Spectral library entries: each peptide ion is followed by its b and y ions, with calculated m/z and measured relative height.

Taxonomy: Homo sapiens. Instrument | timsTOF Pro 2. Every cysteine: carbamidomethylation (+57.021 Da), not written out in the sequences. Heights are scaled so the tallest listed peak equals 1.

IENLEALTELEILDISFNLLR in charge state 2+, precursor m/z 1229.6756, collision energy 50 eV
-----
357.1768 (0.43) <b3>
470.2609 (0.43) <b4>
599.3035 (0.15) <b5>
662.3984 (0.15) <y5>
670.3406 (0.13) <b6>
749.4304 (0.42) <y6>
783.4247 (1.00) <b7>
862.5145 (0.41) <y7>
884.4724 (0.13) <b8>
977.5414 (0.45) <y8>
1013.5150 (0.28) <b9>
1090.6255 (0.27) <y9>
-----

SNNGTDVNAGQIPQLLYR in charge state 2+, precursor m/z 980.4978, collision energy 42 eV
-----
338.1823 (0.19) <y2>
451.2664 (0.42) <y3>
564.3504 (0.31) <y4>
789.4617 (1.00) <y6>
902.5458 (0.08) <y7>
1058.4497 (0.43) <b11>
1087.6259 (0.33) <y9>
1272.7059 (0.16) <y11>
-----

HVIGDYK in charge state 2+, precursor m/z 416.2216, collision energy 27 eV
-----
237.1346 (0.13) <b2>
310.1761 (0.94) <y2>
350.2187 (0.23) <b3>
407.2401 (0.79) <b4>
425.2031 (0.37) <y3>
482.2245 (0.44) <y4>
522.2671 (1.00) <b5>
595.3086 (0.96) <y5>
685.3304 (0.64) <b6>
694.3770 (0.49) <y6>
-----

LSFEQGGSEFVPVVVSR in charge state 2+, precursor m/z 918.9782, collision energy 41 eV
-----
262.1510 (0.33) <y2>
361.2194 (1.00) <y3>
460.2878 (0.33) <y4>
477.2344 (0.62) <b4>
559.3562 (0.19) <y5>
605.2930 (0.45) <b5>
656.4090 (0.91) <y6>
662.3144 (0.31) <b6>
755.4774 (0.23) <y7>
806.3679 (0.21) <b8>
902.5458 (0.07) <y8>
935.4105 (0.10) <b9>
1031.5884 (0.07) <y9>
1082.4789 (0.31) <b10>
1118.6205 (0.09) <y10>
1175.6418 (0.07) <y11>
1181.5474 (0.43) <b11>
1232.6633 (0.07) <y12>
1360.7219 (0.07) <y13>
-----

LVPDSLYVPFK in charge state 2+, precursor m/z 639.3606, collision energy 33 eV
-----
294.1812 (0.95) <y2>
391.2340 (0.80) <y3>
490.3024 (0.48) <y4>
653.3657 (0.75) <y5>
766.4498 (1.00) <y6>
853.4818 (1.00) <y7>
968.5088 (0.55) <y8>
-----

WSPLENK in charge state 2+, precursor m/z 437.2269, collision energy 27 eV
-----
261.1557 (0.17) <y2>
274.1186 (0.16) <b2>
390.1983 (0.31) <y3>
484.2554 (0.38) <b4>
503.2824 (0.58) <y4>
600.3351 (1.00) <y5>
613.2980 (0.20) <b5>
687.3672 (0.62) <y6>
-----

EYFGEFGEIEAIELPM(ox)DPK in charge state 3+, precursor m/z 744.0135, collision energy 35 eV
-----
244.1656 (0.30) <y2>
293.1132 (0.25) <b2>
359.1925 (1.00) <y3>
479.7493 (0.74) <y8++>
603.2807 (0.49) <y5>
626.2457 (0.40) <b5>
716.3647 (0.39) <y6>
845.4073 (0.32) <y7>
958.4914 (0.27) <y8>
959.3781 (0.37) <b8>
969.4637 (0.48) <y17++>
1029.5286 (0.12) <y9>
1072.4622 (0.50) <b9>
-----

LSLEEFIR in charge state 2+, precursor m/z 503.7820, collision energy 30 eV
-----
314.2074 (0.16) <b3>
435.2714 (0.51) <y3>
564.3140 (1.00) <y4>
693.3566 (0.68) <y5>
806.4407 (0.28) <y6>
893.4727 (0.69) <y7>
-----

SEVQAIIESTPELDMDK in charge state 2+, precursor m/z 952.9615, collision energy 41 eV
-----
316.1503 (0.88) <b3>
444.2089 (0.36) <b4>
515.2460 (0.79) <b5>
621.2913 (0.23) <y5>
628.3301 (0.98) <b6>
741.4141 (0.39) <b7>
750.3339 (0.38) <y6>
847.3866 (1.00) <y7>
870.4567 (0.62) <b8>
948.4343 (0.48) <y8>
957.4888 (0.57) <b9>
1035.4663 (0.75) <y9>
1164.5089 (0.41) <y10>
1277.5930 (0.61) <y11>
-----